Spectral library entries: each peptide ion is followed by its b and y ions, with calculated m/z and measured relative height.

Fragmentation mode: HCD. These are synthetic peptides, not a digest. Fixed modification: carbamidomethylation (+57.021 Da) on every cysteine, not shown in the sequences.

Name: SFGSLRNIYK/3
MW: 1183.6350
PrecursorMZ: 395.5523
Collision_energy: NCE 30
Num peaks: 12
147.113 42 y1
235.108 28 b2
310.176 26 y2
403.748 3 y6^2
423.260 1 y3
447.264 9 y7^2
475.775 100 y8^2
537.303 2 y4
549.309 16 y9^2
693.404 2 y5
893.520 1 y7
950.542 5 y8

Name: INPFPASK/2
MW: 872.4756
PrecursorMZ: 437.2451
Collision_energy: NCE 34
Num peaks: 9
147.113 8 y1
228.134 15 b2
234.145 16 y2
305.182 5 y3
323.682 13 y6^2
402.235 100 y4
549.303 16 y5
646.356 38 y6
760.399 5 y7

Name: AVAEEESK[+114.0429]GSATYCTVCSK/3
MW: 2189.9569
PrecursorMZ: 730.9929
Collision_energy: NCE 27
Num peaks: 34
147.113 5 y1
171.113 84 b2
234.145 15 y2
242.150 29 b3
371.193 11 b4
377.665 7 y6^2
394.175 53 y3
493.244 20 y4
500.235 5 b5
509.720 6 y8^2
594.292 48 y5
629.278 10 b6
637.797 8 b12^2
716.310 4 b7
738.334 18 y12^2
754.322 96 y6
781.851 36 y13^2
846.372 21 y14^2
910.893 35 y15^2
917.386 71 y7
958.448 9 b8
975.414 26 y16^2
1010.933 100 y17^2
1015.469 5 b9
1018.433 50 y8
1060.467 4 y18^2
1089.470 27 y9
1102.501 4 b10
1173.538 6 b11
1176.502 16 y10
1233.524 57 y11
1274.586 4 b12
1475.662 6 y12
1562.694 3 y13

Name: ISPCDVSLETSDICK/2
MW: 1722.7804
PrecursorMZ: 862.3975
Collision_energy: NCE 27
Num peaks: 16
147.113 1 y1
201.123 3 b2
307.143 4 y2
420.228 2 y3
622.286 2 y5
672.302 3 b6
723.334 5 y6
762.339 100 y13^2
805.855 10 y14^2
852.377 7 y7
965.461 5 y8
1052.493 14 y9
1151.561 4 y10
1266.588 6 y11
1426.619 2 y12
1523.672 4 y13

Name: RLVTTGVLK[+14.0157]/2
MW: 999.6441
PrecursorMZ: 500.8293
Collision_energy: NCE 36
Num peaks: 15
161.128 100 y1
270.192 2 b2
274.213 56 y2
369.261 2 b3
373.281 3 y3
430.302 6 y4
470.309 6 b4
531.350 7 y5
571.356 3 b5
628.378 75 b6
632.398 11 y6
727.446 90 b7
731.466 23 y7
840.530 40 b8
844.550 22 y8

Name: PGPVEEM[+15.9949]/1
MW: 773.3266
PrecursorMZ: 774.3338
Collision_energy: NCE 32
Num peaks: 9
155.081 59 b2
166.053 35 y1
252.134 34 b3
295.096 14 y2
351.203 100 b4
480.245 91 b5
609.288 70 b6
620.260 85 y5
677.281 38 y6

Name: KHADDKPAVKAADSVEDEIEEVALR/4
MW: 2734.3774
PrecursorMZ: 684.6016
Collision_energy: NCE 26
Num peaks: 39
175.119 12 y1
266.161 2 b2
288.203 14 y2
358.701 3 y6^2
359.240 27 y3
415.243 10 y7^2
449.905 2 b13^3
452.225 4 b4
458.309 25 y4
478.916 2 b14^3
481.756 3 b9^2
554.953 7 b16^3
567.252 5 b5
587.351 45 y5
593.295 29 b17^3
616.841 2 b12^2
636.310 39 b18^3
651.333 2 y11^2
674.004 8 b19^3
674.354 10 b13^2
695.347 4 b6
716.394 100 y6
717.018 9 b20^3
717.870 9 b14^2
760.033 6 b21^3
767.405 18 b15^2
792.400 3 b7
793.055 3 b22^3
829.478 28 y7
831.926 24 b16^2
854.429 3 b24^3
889.439 26 b17^2
953.961 75 b18^2
958.520 3 y8
1010.503 11 b19^2
1073.547 8 y9
1075.024 5 b20^2
1139.545 4 b21^2
1202.590 3 y10

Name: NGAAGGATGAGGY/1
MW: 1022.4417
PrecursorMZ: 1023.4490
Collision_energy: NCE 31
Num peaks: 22
172.072 18 b2
182.081 16 y1
239.103 10 y2
243.109 74 b3
296.124 28 y3
314.146 36 b4
367.161 27 y4
371.167 14 b5
424.183 41 y5
428.189 14 b6
499.226 24 b7
525.230 100 y6
596.267 31 y7
600.274 20 b8
653.289 17 y8
657.295 17 b9
710.310 50 y9
728.332 17 b10
781.348 15 y10
785.354 7 b11
842.375 5 b12
909.406 5 y12

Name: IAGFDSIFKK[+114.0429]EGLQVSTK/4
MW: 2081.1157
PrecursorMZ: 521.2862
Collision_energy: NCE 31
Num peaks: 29
147.113 6 y1
185.128 24 b2
242.150 3 b3
248.160 7 y2
335.193 17 y3
434.261 14 y4
460.261 2 y11^3
504.245 3 b5
526.966 2 y13^3
552.306 8 y9^2
562.320 18 y5
565.309 4 y14^3
591.277 5 b6
614.332 15 y15^3
616.354 24 y10^2
633.339 10 y16^3
657.018 13 y17^3
675.404 5 y6
689.888 79 y11^2
704.361 4 b7
732.425 27 y7
746.430 25 y12^2
789.946 63 y13^2
847.460 100 y14^2
861.468 14 y8
920.994 9 y15^2
949.505 13 y16^2
1103.605 11 y9
1231.700 2 y10

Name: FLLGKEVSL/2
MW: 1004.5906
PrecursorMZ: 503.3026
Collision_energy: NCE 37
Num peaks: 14
132.102 53 y1
219.134 59 y2
261.160 100 b2
318.202 3 y3
374.244 6 b3
431.265 3 b4
447.245 3 y4
559.360 5 b5
575.340 21 y5
632.361 67 y6
688.403 17 b6
745.445 53 y7
787.471 7 b7
858.529 7 y8

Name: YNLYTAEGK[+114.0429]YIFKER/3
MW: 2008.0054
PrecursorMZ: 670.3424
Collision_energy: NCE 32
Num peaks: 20
175.119 23 y1
278.114 100 b2
304.162 10 y2
391.198 18 b3
432.257 19 y3
577.819 24 y8^2
579.325 40 y4
642.341 25 y9^2
677.859 35 y10^2
692.409 20 y5
728.383 71 y11^2
809.915 58 y12^2
855.472 44 y6
866.457 33 y13^2
923.478 14 y14^2
1097.610 9 y7
1154.632 35 y8
1283.674 13 y9
1354.711 8 y10
1455.759 8 y11

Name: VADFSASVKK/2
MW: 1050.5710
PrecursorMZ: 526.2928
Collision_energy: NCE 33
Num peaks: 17
147.113 28 y1
171.113 68 b2
275.208 21 y2
286.140 29 b3
374.276 6 y3
383.727 7 y7^2
433.208 2 b4
441.240 17 y8^2
461.308 13 y4
476.759 19 y9^2
532.345 15 y5
619.377 45 y6
678.309 2 b7
766.446 27 y7
881.473 100 y8
905.473 2 b9
952.510 61 y9